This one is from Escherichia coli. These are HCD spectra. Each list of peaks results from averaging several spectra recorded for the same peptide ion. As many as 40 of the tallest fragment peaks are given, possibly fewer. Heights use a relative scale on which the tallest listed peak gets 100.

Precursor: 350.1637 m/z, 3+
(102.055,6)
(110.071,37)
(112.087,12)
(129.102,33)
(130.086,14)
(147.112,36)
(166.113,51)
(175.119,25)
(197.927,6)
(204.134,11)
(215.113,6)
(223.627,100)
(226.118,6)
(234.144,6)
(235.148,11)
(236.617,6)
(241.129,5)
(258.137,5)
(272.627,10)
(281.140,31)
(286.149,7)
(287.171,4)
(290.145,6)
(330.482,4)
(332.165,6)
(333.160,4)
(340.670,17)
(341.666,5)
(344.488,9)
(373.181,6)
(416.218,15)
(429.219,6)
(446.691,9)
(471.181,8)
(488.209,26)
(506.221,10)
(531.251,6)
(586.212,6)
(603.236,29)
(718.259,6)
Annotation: 175.119 y1, 166.113 y2²⁺, 223.627 y3²⁺, 281.140 y4²⁺, 446.691 y7²⁺, 286.149 b2, 373.181 b3, 488.209 b4, 603.236 b5, 718.259 b6, 429.219 y3-NH3, 215.113 y3-NH3²⁺, 272.627 y4-NH3²⁺, 471.181 b4-NH3, 586.212 b5-NH3, 344.488 parent-NH3³⁺, 102.055 immonium E, 112.087 immonium R-NH3
Plausible peptides:
1. RESDN[Deamidated]DRR [99%]
Monoisotopic mass: 1047.4693 Da | Taxon: Escherichia coli